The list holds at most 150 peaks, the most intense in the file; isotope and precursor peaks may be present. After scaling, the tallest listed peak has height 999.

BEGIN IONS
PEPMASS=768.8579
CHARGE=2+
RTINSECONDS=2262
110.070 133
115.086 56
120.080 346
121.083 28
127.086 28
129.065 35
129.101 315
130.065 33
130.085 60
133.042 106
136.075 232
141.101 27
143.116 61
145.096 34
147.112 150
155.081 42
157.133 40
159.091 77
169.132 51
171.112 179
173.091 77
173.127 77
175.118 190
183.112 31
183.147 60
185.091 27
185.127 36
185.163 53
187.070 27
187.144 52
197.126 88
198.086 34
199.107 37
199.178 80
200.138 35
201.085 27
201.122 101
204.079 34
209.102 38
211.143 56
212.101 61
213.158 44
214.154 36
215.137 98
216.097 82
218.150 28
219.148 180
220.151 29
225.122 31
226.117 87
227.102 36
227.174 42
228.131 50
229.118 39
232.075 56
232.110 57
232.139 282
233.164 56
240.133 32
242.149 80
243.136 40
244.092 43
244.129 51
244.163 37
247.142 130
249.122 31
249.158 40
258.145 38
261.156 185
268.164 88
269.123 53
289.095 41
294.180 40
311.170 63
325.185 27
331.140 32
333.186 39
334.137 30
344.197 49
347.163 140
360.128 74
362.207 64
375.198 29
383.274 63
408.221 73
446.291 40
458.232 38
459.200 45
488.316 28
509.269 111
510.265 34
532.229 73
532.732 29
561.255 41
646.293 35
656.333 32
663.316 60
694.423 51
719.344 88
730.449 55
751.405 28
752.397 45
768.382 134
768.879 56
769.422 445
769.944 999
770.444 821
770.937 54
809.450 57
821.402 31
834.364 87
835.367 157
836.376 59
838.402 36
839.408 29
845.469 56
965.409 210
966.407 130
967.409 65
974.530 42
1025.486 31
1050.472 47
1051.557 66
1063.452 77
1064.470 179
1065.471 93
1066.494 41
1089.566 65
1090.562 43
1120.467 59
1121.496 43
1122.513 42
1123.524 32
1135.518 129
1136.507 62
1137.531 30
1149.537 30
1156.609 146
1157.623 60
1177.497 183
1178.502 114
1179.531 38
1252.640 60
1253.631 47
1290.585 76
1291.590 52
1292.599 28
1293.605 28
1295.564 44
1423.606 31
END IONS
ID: IGAC[+57.0215]AVMDC[+57.0215]LVN[+0.9840]GR - 90%
Modified residues: carbamidomethylation on C4, carbamidomethylation on C9 and deamidation on N12 | Monoisotopic mass: 1535.6895 Da | Precursor error: +7.7 ppm | Intensity explained: 18% | Bond coverage: 11 of 13
Assigned peaks: 133.042 imm. C(cam), 143.116 a2, 171.112 b2, 175.118 y1, 214.154 a3, 232.139 y2, 242.149 b3, 289.095 internal GAC[+57.0215], 331.140 internal C[+57.0215]AV, 347.163 y3, 360.128 internal GAC[+57.0215]A, 719.344 y6, 834.364 y7, 965.409 y8, 966.407 y8+i, 967.409 y8+2i, 1064.470 y9, 1065.471 y9+i, 1135.518 y10, 1423.606 y13

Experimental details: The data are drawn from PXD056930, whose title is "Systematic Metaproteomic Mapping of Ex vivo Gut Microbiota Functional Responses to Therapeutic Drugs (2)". Ex vivo fecal microbiota cultured with drugs; proteins trypsin-digested; label-free nanoLC-MS/MS on C18 tip column, 1 h gradient, Orbitrap Exploris 480, DDA top-15 HCD. Conditions of this sample: organism: human gut metagenome; material: feces (ex vivo cultured gut microbiota). Cleaved with trypsin. These are HCD spectra acquired on Orbitrap Exploris 480.